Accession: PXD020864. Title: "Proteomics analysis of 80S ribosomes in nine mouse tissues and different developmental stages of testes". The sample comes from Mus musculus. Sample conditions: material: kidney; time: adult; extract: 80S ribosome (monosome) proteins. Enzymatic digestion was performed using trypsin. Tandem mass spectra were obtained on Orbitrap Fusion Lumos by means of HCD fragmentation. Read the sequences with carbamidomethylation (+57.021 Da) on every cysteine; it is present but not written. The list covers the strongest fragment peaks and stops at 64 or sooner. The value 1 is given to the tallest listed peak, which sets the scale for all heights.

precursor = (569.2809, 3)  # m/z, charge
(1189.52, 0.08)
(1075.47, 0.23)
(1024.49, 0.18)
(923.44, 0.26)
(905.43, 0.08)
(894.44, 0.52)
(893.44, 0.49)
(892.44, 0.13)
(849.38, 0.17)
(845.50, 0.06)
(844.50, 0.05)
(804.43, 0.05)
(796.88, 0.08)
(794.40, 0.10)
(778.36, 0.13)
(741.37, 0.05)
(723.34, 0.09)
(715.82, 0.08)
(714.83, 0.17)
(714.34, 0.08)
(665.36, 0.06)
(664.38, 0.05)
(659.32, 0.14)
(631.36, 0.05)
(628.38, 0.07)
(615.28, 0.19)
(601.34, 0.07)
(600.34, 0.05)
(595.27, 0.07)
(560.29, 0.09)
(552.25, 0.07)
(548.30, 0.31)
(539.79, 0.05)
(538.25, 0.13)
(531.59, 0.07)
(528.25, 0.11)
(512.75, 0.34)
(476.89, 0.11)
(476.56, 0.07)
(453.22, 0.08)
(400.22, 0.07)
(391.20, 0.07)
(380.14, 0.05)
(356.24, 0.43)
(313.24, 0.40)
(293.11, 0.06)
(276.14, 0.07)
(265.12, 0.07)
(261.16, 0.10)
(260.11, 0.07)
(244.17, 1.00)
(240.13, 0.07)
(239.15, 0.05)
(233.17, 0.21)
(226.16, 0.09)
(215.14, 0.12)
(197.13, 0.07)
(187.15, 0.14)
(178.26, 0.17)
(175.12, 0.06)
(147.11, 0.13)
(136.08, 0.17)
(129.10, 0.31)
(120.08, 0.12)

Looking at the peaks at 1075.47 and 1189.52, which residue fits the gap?
Measured gap 114.05 versus residue mass 114.04: a match to asparagine (N).

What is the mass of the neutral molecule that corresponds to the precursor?
In daltons, 1704.821, from (m/z − 1.00728) × 3.

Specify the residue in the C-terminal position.
Arginine, i.e. R.

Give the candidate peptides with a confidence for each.
LFQKNPEAYSHSER (confidence 0.99)

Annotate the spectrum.
y1 at 175.12, y3 at 391.20, y4 at 528.25, y5 at 615.28, y7 at 849.38, y9 at 1075.47, y9 2+ at 538.25, y10 at 1189.52, y10 2+ at 595.27, y11 2+ at 659.32, y12 2+ at 723.34, y13 2+ at 796.88, y13 3+ at 531.59, b2 at 261.16, b5 at 631.36, y12-H2O 2+ at 714.34, y12-NH3 2+ at 714.83, a2 at 233.17, Imm-F at 120.08, Imm-Y at 136.08